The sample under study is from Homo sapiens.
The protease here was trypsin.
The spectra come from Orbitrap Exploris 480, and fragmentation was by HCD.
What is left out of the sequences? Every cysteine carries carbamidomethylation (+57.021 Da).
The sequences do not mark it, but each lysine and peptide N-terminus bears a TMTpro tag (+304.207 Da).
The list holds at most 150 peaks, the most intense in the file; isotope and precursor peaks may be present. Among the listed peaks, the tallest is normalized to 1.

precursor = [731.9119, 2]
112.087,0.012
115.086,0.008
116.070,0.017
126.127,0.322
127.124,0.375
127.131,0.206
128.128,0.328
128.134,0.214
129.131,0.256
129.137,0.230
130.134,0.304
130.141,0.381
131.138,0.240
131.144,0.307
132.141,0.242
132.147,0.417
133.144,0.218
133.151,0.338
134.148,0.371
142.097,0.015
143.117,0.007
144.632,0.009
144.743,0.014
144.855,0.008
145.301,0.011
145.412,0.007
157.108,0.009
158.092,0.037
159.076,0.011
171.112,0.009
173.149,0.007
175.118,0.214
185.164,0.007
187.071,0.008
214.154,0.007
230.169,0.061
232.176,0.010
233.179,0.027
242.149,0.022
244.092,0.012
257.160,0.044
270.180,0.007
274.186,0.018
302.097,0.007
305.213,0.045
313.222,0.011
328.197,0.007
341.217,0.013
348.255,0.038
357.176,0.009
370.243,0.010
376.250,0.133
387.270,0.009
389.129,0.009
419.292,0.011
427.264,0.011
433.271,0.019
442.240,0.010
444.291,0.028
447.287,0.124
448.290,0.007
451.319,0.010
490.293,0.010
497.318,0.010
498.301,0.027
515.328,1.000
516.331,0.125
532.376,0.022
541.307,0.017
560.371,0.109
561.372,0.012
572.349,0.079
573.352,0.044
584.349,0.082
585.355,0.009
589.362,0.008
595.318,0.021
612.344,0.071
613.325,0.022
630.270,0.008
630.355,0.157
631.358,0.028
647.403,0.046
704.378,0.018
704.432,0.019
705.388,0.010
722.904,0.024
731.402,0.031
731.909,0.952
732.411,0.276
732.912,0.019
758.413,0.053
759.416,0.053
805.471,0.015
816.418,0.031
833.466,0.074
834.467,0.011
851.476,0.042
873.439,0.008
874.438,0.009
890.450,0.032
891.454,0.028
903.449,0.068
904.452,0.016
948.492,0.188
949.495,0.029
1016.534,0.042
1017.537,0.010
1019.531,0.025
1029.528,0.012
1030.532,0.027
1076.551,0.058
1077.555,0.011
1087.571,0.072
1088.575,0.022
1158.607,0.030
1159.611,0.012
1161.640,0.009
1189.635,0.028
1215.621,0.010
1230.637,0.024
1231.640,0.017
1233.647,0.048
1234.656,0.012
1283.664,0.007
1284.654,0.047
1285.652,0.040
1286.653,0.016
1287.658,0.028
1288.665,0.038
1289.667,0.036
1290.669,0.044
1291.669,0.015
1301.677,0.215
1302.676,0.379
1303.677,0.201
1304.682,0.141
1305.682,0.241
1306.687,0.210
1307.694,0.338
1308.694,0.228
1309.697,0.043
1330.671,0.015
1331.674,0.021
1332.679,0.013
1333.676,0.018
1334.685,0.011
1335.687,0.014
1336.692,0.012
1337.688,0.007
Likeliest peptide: AAISGEN[Deamidated]AGLVR
Match probability: 0.99
PTMs: deamidation on N7
Molecular formula: C56[13C]7H108N16[15N]2O21
Calculated mass: 1461.8112 Da
Explained intensity: 72%
Bonds covered: 10 of 11
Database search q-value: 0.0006
Protein match: Inter-alpha-trypsin inhibitor heavy chain H1 (ITIH1, P19827)
Protein's organism: Homo sapiens
Precursor neutral mass: 1461.809 Da
Marked peaks: 515.328 y5+; 731.909 parent++; 132.147 reporter; 130.141 reporter; 127.124 reporter; 134.148 reporter; 133.151 reporter; 128.128 reporter; 126.127 reporter; 131.144 reporter; 130.134 reporter; 732.411 parent++ isotope; 129.131 reporter; 132.141 reporter; 131.138 reporter; 129.137 reporter; 133.144 reporter; 175.118 y1+; 128.134 reporter; 127.131 reporter; 948.492 b7+; 630.355 y6+; 376.250 b1+; 516.331 y5+ isotope; 447.287 b2+; 560.371 b3+; 833.466 b6+; 1087.571 y11+; 903.449 y9+; 1076.551 b9+; 647.403 b4+; 305.213 cleaved tag; 257.160 y2-NH3+; 1016.534 y10+; 348.255 a1+; 158.092 y1-NH3+; 816.418 y8+; 949.495 b7+ isotope; 444.291 y4+; 631.358 y6+ isotope; 1189.635 b10+; 498.301 y5-NH3+; 1019.531 b8+; 722.904 parent-H2O++; 532.376 a3+; 1088.575 y11+ isotope; 242.149 internal AGL; 613.325 y6-NH3+; 732.912 parent++ 2nd isotope; 274.186 y2+; 904.452 y9+ isotope; 805.471 a6+; 341.217 internal AGLV; 112.087 imm R-NH3; 561.372 b3+ isotope; 244.092 internal N[Deamidated]AG; 159.076 internal GE-CO; 427.264 y4-NH3+; 419.292 a2+; 834.467 b6+ isotope; 1077.555 b9+ isotope; 1017.537 y10+ isotope; 370.243 y3-NH3+; 357.176 internal N[Deamidated]AGL; 157.108 y1-H2O+; 1161.640 a10+; 387.270 y3+; 389.129 internal SGEN[Deamidated]; 171.112 internal GL; 187.071 internal GE; 302.097 internal GEN[Deamidated]; 143.117 internal GL-CO; 448.290 b2+ isotope; 270.180 internal GLV